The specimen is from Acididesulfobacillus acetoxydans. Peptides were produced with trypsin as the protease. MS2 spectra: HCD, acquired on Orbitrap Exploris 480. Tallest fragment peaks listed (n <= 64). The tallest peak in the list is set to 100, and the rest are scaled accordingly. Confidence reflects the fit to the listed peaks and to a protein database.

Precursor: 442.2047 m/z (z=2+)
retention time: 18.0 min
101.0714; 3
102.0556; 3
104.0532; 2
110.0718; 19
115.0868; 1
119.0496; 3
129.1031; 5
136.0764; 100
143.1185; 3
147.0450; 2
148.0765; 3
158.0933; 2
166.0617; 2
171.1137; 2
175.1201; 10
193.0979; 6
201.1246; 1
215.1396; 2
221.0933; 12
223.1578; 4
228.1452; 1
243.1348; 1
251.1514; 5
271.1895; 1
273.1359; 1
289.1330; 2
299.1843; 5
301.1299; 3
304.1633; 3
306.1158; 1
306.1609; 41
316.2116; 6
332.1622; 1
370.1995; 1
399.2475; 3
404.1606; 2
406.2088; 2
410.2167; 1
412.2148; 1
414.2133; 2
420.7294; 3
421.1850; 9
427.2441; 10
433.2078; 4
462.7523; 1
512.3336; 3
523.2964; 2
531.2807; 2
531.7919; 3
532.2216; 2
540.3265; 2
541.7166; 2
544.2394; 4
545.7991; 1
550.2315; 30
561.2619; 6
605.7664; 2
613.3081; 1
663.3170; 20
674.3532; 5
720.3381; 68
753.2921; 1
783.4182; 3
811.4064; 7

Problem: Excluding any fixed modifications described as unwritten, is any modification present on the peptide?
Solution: No modifications to list.

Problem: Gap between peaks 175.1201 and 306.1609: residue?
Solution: The difference is 131.0408, which corresponds to methionine (M), residue mass 131.0405.

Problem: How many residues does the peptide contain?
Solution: Its length is 7 residues.

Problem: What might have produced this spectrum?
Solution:
1. YGIEDMR - 0.99

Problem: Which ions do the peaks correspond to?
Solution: y1+ (175.12), y2+ (306.16), y3+ (421.19), y4+ (550.23), y5+ (663.32), y5++ (332.16), y6+ (720.34), b2+ (221.09), y1-NH3+ (158.09), y2-NH3+ (289.13), y3-NH3+ (404.16), y4-H2O+ (532.22), a2+ (193.10), internal GI-CO (143.12), internal GI (171.11), internal IE-CO (215.14), internal IE (243.13), immonium E (102.06), immonium M (104.05), immonium Y (136.08)
Apparently also in the isolation window: RAAQLYHLHLQEER [z=4] - b2+ (228.15), b3+ (299.18), y2+ (304.16), b4+ (427.24), y3+ (433.21), b5+ (540.33), y4+ (561.26), y5+ (674.35), y6+ (811.41)